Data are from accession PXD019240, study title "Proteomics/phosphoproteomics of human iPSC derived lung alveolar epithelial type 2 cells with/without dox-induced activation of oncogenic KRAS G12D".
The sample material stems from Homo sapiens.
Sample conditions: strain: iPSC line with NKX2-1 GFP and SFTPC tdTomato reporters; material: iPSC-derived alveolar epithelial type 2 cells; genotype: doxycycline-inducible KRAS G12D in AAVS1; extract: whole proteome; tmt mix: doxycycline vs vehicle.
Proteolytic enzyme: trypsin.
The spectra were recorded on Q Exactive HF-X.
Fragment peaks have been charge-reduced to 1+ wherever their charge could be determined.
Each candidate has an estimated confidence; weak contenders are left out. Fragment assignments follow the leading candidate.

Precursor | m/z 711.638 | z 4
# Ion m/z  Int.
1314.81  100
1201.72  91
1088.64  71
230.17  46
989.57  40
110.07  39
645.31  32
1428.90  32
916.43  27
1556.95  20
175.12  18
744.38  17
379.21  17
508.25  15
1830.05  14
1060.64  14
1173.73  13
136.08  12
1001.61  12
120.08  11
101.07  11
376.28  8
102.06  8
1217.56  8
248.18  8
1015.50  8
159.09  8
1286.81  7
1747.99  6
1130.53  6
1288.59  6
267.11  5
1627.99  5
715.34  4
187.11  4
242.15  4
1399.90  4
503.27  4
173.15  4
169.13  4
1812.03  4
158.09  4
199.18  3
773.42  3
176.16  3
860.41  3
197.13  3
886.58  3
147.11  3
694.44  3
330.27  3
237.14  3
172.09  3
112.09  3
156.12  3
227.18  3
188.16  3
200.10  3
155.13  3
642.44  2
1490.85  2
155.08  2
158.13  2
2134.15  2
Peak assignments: 175.12 = y1, 379.21 = y3, 508.25 = y4, 645.31 = y5, 744.38 = y6, 916.43 = y8, 1015.50 = y9, 1130.53 = y10, 1217.56 = y11, 1288.59 = y12, 503.27 = b3, 989.57 = b5, 1088.64 = b6, 1201.72 = b7, 1314.81 = b8, 158.09 = y1-NH3, 1812.03 = b13-NH3, 1060.64 = a6, 1173.73 = a7, 1286.81 = a8, 199.18 = internal-IL-CO, 200.10 = internal-QA, 227.18 = internal-IL, 237.14 = internal-VH, 242.15 = internal-IQ, 267.11 = internal-HE, 101.07 = imm. Q, 102.06 = imm. E, 110.07 = imm. H, 112.09 = imm. R-NH3, 120.08 = imm. F, 230.17 = cleaved tag
Best match: (tmt)-SGEEK(tmt)VILIQASDVGDVHEGFR [confident]
Formula: C119[13C]8H205N31[15N]2O40
Explained intensity: 77%
Cleavages seen: 15 of 21
Source protein: Gasdermin-A (GSDMA, Q96QA5)
Residues: 237-258
Protein's organism: Homo sapiens